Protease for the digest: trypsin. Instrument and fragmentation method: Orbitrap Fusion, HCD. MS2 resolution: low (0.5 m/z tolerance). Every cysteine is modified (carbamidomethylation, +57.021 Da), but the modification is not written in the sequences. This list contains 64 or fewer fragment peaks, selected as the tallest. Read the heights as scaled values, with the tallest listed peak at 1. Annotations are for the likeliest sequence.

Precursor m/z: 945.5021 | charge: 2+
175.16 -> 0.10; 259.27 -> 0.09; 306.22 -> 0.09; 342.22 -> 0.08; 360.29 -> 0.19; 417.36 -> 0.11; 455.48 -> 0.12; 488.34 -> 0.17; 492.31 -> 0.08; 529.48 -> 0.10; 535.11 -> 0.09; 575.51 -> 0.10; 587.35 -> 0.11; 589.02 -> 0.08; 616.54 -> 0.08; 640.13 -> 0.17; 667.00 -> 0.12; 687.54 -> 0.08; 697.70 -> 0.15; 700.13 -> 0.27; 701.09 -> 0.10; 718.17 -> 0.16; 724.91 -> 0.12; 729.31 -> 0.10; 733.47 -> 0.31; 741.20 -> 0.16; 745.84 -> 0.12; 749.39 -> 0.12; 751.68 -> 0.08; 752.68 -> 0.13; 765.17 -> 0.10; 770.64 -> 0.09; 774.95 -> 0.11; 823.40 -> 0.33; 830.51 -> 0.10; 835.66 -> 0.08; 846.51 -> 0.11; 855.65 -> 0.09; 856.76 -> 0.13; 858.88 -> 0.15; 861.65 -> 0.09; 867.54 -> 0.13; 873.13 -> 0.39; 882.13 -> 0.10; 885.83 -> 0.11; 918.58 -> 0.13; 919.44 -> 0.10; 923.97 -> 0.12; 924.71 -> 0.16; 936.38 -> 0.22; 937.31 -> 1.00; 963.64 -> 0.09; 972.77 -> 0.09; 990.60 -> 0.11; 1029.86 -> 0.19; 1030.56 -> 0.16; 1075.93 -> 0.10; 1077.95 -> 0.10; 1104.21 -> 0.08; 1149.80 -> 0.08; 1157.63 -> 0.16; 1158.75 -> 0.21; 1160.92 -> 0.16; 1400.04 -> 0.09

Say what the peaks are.
360.29 y3, 417.36 y4, 488.34 y5, 587.35 y6, 830.51 y8, 700.13 y14²⁺, 175.16 b2, 492.31 b5, 733.47 b7, 861.65 b8, 918.58 b9, 823.40 b17²⁺, 342.22 y3-H2O, 1157.63 y12 or b12-NH3

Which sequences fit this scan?
SSTTDKIKGAANEVAGNVK, probability 99%